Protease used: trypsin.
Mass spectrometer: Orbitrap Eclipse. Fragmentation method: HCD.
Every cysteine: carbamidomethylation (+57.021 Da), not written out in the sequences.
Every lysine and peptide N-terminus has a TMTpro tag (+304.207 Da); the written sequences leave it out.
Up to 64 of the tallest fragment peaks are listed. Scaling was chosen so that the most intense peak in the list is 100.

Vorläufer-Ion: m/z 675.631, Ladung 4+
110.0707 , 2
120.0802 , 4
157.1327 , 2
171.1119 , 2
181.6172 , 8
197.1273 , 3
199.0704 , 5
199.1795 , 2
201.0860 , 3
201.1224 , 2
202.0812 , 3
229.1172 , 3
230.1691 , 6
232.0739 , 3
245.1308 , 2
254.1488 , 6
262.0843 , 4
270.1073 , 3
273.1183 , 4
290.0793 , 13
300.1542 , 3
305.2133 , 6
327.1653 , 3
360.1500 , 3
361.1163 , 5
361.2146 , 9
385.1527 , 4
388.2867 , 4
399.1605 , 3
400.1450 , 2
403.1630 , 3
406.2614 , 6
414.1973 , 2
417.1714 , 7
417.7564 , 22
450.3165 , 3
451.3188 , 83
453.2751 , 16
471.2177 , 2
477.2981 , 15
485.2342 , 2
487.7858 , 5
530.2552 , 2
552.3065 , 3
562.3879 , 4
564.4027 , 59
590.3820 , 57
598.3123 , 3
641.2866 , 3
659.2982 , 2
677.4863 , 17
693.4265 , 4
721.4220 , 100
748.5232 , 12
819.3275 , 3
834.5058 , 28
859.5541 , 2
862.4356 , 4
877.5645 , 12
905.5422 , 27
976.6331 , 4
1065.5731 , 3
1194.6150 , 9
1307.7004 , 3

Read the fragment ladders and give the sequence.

The neutral mass is 2698.495 Da for the 4+ precursor at m/z 675.631.

Reading the y ions from the C-terminus, with water plus a proton (19.018) as the start:
y1 451.3188: +432.3010 = K(+304.21)
y2 564.4027: +113.0839 = L/I
y3 677.4863: +113.0836 = L/I
y4 748.5232: +71.0369 = A
y5 877.5645: +129.0413 = E
y6 976.6331: +99.0686 = V
From the last y ion to the whole peptide (MH+): 1722.87 = a gap of unknown composition

b series, N-terminal end first, starting from the mass of a proton (1.007):
b1 406.2614: +405.2541 = T with the terminal +304.21
b2 477.2981: +71.0367 = A
b3 590.3820: +113.0839 = L/I
b4 721.4220: +131.0400 = M
b5 834.5058: +113.0838 = L/I
b6 905.5422: +71.0364 = A
b7 1065.5731: +160.0309 = C(+57.02)
b8 1194.6150: +129.0419 = E
b9 1307.7004: +113.0854 = L/I

The complement of y 976.6331 lies 416.18 from b 1307.7004: a gap of unknown composition

These steps get as far as TALMLACEL(416.18 Da)VEALLK, leaving the gaps open. L is written for L/I.

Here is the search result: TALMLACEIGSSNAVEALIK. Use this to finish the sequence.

416.18: GSSNA, 416.166 by calculation
Total: 2698.489 Da calculated, 2698.495 Da from the precursor.

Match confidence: firm, 99%
Matched peaks: 171.1119: int. IG | 201.0860: int. EA | 201.1224: int. VE-CO | 202.0812: int. SN | 229.1172: int. VE | 232.0739: int. AC | 245.1308: int. LM | 262.0843: int. CE-CO | 273.1183: int. SNA | 290.0793: int. CE | 300.1542: int. EIG | 305.2133: whole tag | 360.1500: int. SSNA | 361.1163: int. ACE | 385.1527: int. CEI-H2O | 403.1630: int. CEI | 406.2614: b1 | 414.1973: int. NAVE | 451.3188: y1 | 477.2981: b2 | 562.3879: a3 | 564.4027: y2 | 590.3820: b3 | 677.4863: y3 | 693.4265: a4 | 721.4220: b4 | 748.5232: y4 | 834.5058: b5 | 859.5541: y5-H2O | 877.5645: y5 | 905.5422: b6 | 976.6331: y6 | 1065.5731: b7 | 1194.6150: b8 | 1307.7004: b9